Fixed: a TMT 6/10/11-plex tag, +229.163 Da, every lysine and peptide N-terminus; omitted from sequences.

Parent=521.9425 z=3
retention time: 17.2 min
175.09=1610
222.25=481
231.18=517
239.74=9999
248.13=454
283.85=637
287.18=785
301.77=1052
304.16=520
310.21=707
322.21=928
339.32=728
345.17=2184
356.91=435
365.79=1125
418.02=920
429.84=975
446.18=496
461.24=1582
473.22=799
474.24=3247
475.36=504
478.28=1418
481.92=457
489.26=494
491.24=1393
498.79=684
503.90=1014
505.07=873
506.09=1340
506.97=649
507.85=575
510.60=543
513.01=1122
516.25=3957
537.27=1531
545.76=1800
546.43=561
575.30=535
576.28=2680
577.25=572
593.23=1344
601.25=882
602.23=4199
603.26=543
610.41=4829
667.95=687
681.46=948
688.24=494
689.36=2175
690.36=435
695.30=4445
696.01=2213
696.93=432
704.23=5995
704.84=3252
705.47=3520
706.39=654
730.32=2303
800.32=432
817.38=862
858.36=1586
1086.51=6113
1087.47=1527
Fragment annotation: 175.09: y1+; 478.28: y3+; 239.74: y3++; 593.23: y4+; 418.02: y6++; 481.92: y7++; 545.76: y8++; 610.41: y9++; 345.17: b1+; 474.24: b2+; 602.23: b3+; 301.77: b3++; 730.32: b4+; 365.79: b4++; 858.36: b5+; 429.84: b5++; 1086.51: b7+; 695.30: b9++; 461.24: y3-NH3+; 575.30: y4-H2O+; 576.28: y4-NH3+; 689.36: y5-NH3+; 817.38: y6-NH3+; 601.25: y9-H2O++; 446.18: a2+; 537.27: y8-NH3++ or y8-H2O++; 516.25: p-H2O+++; 475.36: b2+ M+1; 577.25: y4-NH3+ M+1; 603.26: b3+ M+1; 690.36: y5-NH3+ M+1; 1087.47: b7+ M+1
Potential peptides:
1. DEQQQLDFRR: high
Modifications: only the fixed ones; Error: +3.4 ppm; Cleavages seen: 8 of 9; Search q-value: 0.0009; Protein: Inactive tyrosine-protein kinase 7 (PTK7, Q13308); Protein's organism: Homo sapiens

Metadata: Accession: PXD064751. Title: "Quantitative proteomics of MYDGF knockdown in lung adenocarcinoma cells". The analysed material came from Homo sapiens. Protein cleavage by trypsin. Instrument used: Orbitrap Fusion Lumos. Fragmentation used: CID. The fragment scans are low resolution (about ±0.5 m/z).